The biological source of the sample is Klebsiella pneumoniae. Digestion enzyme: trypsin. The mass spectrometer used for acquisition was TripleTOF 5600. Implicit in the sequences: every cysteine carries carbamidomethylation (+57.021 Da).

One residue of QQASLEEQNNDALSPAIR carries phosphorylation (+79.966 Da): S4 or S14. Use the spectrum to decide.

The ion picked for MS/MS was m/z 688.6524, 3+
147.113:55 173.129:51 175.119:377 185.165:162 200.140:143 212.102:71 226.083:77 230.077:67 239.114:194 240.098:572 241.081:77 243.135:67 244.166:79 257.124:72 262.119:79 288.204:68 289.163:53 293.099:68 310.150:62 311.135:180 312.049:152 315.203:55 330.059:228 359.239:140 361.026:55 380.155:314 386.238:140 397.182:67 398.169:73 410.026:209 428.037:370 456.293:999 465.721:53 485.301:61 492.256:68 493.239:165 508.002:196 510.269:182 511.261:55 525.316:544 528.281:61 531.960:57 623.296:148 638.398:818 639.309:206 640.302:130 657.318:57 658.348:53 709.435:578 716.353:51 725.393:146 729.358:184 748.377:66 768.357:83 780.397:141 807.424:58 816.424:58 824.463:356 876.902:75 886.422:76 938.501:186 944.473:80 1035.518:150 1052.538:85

The fragment evidence, b(5) at 528.281, y(5) at 623.296 and y(7) at 807.424, agrees with S14 but not with S4. It sits on S14: QQASLEEQNNDALS(+79.97)PAIR.

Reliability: high, 99%
Ion assignments:
456.293 → y(4)
638.398 → y(6)-H3PO4
709.435 → y(7)-H3PO4
240.098 → b(2)-NH3
525.316 → y(5)-H3PO4
175.119 → y(1)
824.463 → y(8)-H3PO4
639.309 → b(6)-H2O
239.114 → b(2)-H2O
938.501 → y(9)-H3PO4
510.269 → b(5)-H2O
311.135 → b(3)-NH3
623.296 → y(5)
359.239 → y(3)
640.302 → b(6)-NH3
1052.538 → y(10)-H3PO4
768.357 → b(7)-H2O
398.169 → b(4)-NH3
257.124 → b(2)
288.204 → y(2)
243.135 → int(LE)
397.182 → b(4)-H2O
230.077 → int(ND)
310.150 → b(3)-H2O
528.281 → b(5)
807.424 → y(7)
657.318 → b(6)
511.261 → b(5)-NH3